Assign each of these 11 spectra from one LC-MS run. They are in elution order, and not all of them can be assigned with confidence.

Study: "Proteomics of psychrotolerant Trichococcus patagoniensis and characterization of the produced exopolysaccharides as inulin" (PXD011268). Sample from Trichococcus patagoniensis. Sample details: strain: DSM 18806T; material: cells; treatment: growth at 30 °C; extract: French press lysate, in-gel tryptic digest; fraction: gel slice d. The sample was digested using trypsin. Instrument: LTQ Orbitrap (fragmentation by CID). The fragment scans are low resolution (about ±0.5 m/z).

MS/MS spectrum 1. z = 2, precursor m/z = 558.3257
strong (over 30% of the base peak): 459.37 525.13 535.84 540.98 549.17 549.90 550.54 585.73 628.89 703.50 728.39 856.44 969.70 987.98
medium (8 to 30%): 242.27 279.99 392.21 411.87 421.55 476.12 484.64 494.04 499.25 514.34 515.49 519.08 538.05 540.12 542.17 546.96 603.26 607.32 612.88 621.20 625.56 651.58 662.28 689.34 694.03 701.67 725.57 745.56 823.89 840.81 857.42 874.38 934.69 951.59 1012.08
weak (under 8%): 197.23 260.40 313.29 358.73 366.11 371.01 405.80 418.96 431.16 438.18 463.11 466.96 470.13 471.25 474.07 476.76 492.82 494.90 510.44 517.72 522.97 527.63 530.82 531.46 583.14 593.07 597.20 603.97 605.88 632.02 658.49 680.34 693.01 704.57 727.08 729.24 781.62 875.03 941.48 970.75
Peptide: KLENNEKIK
Probability: 50%
Competing matches: anything else, probability 50%
Precursor neutral mass: 1114.637 Da
Fragment ions:
  242.27 b2
  260.40 y2
  549.17 parent-H2O++
  728.39 b6
  729.24 b6 M+1
  745.56 y6
  856.44 b7
  857.42 b7 M+1
  874.38 y7
  951.59 b8-H2O
  969.70 b8
  970.75 b8 M+1

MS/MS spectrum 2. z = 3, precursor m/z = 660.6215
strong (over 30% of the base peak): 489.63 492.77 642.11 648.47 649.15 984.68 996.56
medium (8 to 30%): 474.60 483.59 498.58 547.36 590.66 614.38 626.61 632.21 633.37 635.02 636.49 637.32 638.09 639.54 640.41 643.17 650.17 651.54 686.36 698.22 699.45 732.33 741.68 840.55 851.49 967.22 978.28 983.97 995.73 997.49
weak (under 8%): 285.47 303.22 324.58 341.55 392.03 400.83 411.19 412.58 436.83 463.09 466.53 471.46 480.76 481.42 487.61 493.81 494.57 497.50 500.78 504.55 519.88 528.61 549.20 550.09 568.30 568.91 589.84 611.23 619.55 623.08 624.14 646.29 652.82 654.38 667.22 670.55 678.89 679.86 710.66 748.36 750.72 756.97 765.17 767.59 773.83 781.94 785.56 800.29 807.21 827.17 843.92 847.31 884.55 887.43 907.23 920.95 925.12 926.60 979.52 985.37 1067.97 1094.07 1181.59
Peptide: no peptide assigned
Precursor neutral mass: 1978.843 Da

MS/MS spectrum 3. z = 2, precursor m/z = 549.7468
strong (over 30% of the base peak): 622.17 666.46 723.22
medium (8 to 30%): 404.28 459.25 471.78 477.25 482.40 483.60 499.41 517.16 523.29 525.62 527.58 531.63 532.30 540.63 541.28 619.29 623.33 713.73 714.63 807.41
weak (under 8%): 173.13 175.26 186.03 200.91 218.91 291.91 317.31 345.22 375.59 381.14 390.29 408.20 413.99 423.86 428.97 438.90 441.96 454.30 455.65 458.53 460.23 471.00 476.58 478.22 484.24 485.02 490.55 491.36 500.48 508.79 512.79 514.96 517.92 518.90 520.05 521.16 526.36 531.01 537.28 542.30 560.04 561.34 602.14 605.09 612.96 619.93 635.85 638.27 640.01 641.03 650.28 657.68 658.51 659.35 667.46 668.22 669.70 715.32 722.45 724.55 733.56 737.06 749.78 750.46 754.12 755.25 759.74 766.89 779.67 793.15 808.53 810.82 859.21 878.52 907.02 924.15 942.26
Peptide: not identified
Precursor neutral mass: 1097.479 Da

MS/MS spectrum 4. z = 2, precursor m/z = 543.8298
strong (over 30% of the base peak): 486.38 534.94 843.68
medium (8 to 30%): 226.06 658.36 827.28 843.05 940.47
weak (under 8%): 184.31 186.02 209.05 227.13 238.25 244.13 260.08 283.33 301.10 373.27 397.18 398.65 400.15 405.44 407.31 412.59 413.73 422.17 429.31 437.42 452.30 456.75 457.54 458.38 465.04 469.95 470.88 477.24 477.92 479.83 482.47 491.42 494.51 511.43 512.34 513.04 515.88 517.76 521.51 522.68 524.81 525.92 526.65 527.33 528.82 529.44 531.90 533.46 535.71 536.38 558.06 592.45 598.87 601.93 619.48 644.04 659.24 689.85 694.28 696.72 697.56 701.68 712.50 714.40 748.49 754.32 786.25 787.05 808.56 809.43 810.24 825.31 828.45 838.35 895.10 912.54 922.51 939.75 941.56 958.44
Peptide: DKGKEGVILK
Probability: 98%
Competing matches: -
Mods: none
Precursor neutral mass: 1085.645 Da
Order not shown by the fragments: G6-V7
Fragment ions:
  226.06 b2-H2O
  244.13 b2
  260.08 y2
  301.10 b3
  373.27 y3
  429.31 b4
  486.38 y9++
  529.44 y5
  534.94 parent-H2O++
  658.36 y6
  659.24 y6 M+1
  714.40 b7
  827.28 b8
  828.45 b8 M+1
  843.68 y8
  922.51 b9-H2O
  940.47 b9
  941.56 b9 M+1

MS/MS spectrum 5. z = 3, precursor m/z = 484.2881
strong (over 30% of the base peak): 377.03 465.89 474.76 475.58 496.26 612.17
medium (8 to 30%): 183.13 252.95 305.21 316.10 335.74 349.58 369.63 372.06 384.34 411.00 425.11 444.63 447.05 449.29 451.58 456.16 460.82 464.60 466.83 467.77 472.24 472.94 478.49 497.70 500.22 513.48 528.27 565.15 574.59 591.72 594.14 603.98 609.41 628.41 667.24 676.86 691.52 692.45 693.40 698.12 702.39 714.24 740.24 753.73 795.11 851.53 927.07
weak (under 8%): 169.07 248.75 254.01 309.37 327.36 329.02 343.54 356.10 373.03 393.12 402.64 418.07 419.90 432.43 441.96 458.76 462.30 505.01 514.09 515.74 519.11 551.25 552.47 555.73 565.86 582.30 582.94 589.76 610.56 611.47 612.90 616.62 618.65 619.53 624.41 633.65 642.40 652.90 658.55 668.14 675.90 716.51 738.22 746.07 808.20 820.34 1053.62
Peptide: VKKNVESGIAHIR
Probability: 95%
Competing matches: -
Mods: none
Precursor neutral mass: 1449.842 Da
Order not shown by the fragments: K3-V5, S7-G8, I12-R13
Fragment ions:
  305.21 y5++
  349.58 b6++
  377.03 y7++
  384.34 b7-H2O++
  425.11 y3
  441.96 y8++
  451.58 y12+++
  496.26 y4
  582.30 b11++
  609.41 y5
  610.56 y5 M+1
  612.17 y11++
  676.86 y12++

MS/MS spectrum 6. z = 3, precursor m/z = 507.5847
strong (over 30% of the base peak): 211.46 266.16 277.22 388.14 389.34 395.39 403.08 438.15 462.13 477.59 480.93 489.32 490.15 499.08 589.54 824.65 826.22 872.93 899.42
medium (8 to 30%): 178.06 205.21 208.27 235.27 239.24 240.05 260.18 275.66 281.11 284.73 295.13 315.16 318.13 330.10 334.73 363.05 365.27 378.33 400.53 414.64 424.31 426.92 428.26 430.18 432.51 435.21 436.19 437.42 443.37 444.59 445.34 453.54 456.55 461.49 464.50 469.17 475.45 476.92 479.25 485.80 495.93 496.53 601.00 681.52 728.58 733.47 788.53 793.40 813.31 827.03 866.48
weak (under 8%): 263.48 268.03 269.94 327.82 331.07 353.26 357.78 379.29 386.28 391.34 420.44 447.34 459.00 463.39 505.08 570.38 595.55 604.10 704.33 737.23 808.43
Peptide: unassigned
Precursor neutral mass: 1519.732 Da

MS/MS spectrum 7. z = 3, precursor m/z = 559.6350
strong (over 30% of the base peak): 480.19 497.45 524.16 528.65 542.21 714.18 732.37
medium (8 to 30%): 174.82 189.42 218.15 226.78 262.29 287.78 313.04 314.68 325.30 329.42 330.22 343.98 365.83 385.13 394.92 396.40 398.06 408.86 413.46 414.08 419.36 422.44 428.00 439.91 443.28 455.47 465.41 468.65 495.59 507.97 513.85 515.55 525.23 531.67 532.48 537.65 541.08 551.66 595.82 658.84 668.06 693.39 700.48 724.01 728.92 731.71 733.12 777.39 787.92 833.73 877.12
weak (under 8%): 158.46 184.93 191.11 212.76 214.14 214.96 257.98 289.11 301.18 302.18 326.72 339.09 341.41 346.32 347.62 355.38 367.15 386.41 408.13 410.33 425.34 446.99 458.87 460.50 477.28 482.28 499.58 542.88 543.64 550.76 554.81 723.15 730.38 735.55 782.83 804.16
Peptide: not identified
Precursor neutral mass: 1675.883 Da

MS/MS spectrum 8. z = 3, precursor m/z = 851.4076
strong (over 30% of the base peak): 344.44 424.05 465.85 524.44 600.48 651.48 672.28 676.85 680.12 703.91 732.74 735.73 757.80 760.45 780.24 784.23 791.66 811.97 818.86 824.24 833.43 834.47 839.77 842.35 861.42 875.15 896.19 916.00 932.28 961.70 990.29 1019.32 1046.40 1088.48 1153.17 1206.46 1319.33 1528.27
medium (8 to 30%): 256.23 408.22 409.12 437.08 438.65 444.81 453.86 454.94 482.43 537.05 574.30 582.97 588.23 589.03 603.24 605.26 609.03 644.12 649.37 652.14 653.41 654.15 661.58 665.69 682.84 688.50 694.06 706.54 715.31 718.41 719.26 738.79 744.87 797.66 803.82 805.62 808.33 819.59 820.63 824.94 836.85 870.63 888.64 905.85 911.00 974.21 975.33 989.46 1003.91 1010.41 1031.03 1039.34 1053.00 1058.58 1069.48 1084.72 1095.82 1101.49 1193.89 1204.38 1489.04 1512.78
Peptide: DNNKIAEAAIC[+57.0215]YTGDINDPTQTK
Probability: 80%
Competing matches: anything else, probability 20%
Precursor neutral mass: 2551.201 Da
Fragment ions:
  574.30 y5
  676.85 y12++
  732.74 b13++
  818.86 b15++
  932.28 b17++
  990.29 b18++
  1088.48 y10
  1153.17 b21++
  1512.78 y13

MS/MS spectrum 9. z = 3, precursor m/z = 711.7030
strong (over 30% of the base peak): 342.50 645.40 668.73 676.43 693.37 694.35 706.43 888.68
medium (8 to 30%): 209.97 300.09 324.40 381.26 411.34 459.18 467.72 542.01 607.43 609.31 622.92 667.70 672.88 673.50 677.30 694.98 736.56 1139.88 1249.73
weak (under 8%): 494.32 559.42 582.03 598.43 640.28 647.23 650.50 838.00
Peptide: not identified
Precursor neutral mass: 2132.087 Da

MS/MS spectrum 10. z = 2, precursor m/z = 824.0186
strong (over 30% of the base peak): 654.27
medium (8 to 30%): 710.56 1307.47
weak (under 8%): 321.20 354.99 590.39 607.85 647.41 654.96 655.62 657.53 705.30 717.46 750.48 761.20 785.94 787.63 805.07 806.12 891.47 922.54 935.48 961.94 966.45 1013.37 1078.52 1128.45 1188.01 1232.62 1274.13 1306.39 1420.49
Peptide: IILPPLTNQAVNLIK
Probability: 90%
Competing matches: -
Mods: none
Precursor neutral mass: 1646.023 Da
Order not shown by the fragments: P4-L6, T7-Q9, A10-K15
Fragment ions:
  647.41 b6
  654.27 y12++
  657.53 y6
  710.56 y13++
  1307.47 y12

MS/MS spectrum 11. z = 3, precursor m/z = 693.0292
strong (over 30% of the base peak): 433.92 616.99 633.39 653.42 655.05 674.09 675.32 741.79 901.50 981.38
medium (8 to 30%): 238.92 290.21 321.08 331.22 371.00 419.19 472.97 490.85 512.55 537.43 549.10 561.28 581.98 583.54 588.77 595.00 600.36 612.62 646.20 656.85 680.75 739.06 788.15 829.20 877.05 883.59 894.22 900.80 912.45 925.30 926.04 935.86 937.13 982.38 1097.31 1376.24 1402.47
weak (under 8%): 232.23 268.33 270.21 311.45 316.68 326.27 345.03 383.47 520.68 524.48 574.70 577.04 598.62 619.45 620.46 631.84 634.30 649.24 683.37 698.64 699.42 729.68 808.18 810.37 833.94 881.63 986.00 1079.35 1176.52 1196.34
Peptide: TADQAGMIIPVVISVYEDR
Probability: 99%
Competing matches: -
Mods: none
Precursor neutral mass: 2076.066 Da
Order not shown by the fragments: T1-M7, P10-V11, V12-I13, S14-V15, D18-R19
Fragment ions:
  290.21 y2
  419.19 y3
  490.85 y8++ or b10-H2O++
  549.10 b11++
  581.98 y4
  588.77 y10++
  646.20 b13-H2O++
  655.05 b13++
  675.32 b7
  788.15 b8
  894.22 b17++
  901.50 b9
  1097.31 b11
  1176.52 y10
  1402.47 y12